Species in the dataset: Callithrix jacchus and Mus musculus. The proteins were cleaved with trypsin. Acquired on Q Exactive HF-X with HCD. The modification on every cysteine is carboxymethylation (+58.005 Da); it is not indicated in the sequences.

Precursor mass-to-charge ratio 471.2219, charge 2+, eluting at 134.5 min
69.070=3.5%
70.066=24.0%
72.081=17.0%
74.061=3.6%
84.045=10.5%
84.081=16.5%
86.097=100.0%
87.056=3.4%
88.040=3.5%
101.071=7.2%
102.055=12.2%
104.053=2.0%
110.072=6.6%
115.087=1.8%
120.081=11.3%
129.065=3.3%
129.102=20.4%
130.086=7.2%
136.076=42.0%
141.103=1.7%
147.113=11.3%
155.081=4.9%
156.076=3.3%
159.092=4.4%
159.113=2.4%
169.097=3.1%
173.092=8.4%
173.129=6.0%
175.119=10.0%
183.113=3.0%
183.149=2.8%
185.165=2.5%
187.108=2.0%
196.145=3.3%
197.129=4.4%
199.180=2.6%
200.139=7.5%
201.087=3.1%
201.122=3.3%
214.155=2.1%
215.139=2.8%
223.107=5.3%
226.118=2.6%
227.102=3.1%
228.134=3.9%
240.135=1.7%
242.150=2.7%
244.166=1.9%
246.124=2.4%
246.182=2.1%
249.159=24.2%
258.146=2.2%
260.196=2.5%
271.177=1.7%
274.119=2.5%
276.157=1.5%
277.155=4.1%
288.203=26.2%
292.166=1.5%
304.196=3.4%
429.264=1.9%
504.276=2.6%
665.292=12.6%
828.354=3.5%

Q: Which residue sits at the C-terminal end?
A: R (arginine).

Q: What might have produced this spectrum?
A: IYCTDLR
Certainty: 0.98

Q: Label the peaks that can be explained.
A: immonium T at 74.06, immonium L/I at 86.10, immonium D at 88.04, immonium Y at 136.08, y(1) at 175.12, a(2) at 249.16, y(2)-NH3 at 271.18, b(2) at 277.16, y(2) at 288.20, y(4) at 504.28, y(5) at 665.29, y(6) at 828.35

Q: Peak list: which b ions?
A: b2.